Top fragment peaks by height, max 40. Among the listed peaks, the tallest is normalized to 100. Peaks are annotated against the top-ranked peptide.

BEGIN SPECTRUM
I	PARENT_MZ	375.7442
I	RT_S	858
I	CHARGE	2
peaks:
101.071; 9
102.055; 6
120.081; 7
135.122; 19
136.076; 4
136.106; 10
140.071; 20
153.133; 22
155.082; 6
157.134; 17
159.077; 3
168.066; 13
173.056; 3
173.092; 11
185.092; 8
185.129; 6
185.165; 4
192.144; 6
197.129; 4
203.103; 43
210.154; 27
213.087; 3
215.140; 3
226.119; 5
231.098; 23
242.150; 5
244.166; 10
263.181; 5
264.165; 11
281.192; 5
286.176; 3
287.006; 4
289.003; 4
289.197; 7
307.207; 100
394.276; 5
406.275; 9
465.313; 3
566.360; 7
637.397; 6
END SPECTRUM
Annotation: 153.13: y1 | 135.12: y1-H2O | 157.13: a2 | 264.17: y2-NH3 | 136.11: y1-NH3 | 101.07: Imm-Q | 566.36: y5 | 637.40: y6 | 185.13: b2 | 394.28: y3 | 263.18: y2-H2O | 281.19: y2 | 465.31: y4 | 286.18: b3
Peptide: LATALQK[+6.0201] (confidence 98%)
Chemical formula: C27[13C]6H61N9O10 | Mass error: -0.6 ppm | Explained intensity: 27% | Backbone bonds with an ion: 6 of 6 | Residues the ladder does not order: none

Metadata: The sample originates from Mus musculus. Experimental condition: treatment: germ-free. Protein digestion was performed with trypsin. Fragmentation = HCD.